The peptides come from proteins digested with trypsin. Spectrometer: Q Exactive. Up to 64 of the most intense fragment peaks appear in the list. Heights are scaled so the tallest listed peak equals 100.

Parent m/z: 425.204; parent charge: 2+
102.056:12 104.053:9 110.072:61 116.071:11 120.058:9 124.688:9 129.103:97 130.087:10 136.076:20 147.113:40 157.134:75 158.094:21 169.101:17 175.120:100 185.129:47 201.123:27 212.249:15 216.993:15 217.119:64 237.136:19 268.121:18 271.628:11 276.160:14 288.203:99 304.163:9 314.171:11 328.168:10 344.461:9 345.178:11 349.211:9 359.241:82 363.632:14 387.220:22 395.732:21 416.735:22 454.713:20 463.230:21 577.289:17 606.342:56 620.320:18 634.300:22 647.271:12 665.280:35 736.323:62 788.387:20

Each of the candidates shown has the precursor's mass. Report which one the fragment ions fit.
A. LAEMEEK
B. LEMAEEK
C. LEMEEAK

Best fit: A
Count of matched b and y ions: 6 for A, 3 for B and 2 for C.

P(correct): 95%
Assigned peaks: 102.06 immonium E | 104.05 immonium M | 129.10 y1-H2O | 130.09 y1-NH3 | 147.11 y1 | 157.13 a2 | 185.13 b2 | 276.16 y2 | 314.17 b3 | 647.27 y5-H2O | 665.28 y5 | 736.32 y6